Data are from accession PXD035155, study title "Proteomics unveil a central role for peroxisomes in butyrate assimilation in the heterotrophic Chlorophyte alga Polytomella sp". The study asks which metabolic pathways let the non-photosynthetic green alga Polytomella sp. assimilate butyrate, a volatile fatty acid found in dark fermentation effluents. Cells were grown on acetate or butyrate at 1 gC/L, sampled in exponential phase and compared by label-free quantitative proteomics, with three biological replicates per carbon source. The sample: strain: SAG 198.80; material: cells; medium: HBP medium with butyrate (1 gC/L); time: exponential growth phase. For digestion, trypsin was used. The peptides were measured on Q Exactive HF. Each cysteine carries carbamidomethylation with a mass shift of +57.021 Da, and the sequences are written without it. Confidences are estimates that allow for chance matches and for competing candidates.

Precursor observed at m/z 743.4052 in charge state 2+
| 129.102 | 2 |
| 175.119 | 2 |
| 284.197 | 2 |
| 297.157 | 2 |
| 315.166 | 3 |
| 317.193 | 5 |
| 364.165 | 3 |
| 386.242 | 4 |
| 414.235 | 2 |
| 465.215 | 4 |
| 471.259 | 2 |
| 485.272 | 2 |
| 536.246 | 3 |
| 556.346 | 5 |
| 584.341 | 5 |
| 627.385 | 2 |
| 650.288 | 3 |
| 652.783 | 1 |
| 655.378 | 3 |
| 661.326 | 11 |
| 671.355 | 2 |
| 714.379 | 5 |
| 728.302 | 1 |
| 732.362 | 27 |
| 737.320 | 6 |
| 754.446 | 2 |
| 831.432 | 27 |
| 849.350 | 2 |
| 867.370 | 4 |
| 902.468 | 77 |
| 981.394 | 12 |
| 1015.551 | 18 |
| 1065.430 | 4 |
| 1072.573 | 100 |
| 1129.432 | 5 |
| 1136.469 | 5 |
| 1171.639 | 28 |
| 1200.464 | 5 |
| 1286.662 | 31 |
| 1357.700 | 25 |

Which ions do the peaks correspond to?
175.119 (y1 +R), 317.193 (y3 +AA), 661.326 (y7), 732.362 (y8 +A), 831.432 (y9 +V), 902.468 (y10 +A), 1015.551 (y11 +I), 1072.573 (y12 +G), 1171.639 (y13 +V), 1286.662 (y14 +D), 1357.700 (y15 +A), 315.166 (b3 +KAD), 414.235 (b4 +V), 471.259 (b5 +G), 584.341 (b6 +I), 655.378 (b7 +A), 754.446 (b8 +V), 297.157 (b3-H2O), 386.242 (a4), 556.346 (a6), 627.385 (a7), 284.197 (int IAV)

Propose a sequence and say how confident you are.
1) KADVGIAVAGATDAAR - 99%

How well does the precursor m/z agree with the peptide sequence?
The calculated m/z comes out at 743.4046, for an error of +0.8 ppm.

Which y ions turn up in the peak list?
y1, y3, y7, y8, y9, y10, y11, y12, y13, y14 and y15.

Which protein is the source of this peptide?
Plasma membrane ATPase (PPAR00522_LOCUS13731, A0A7S0V2Q9, Polytomella parva), residues 609 to 624.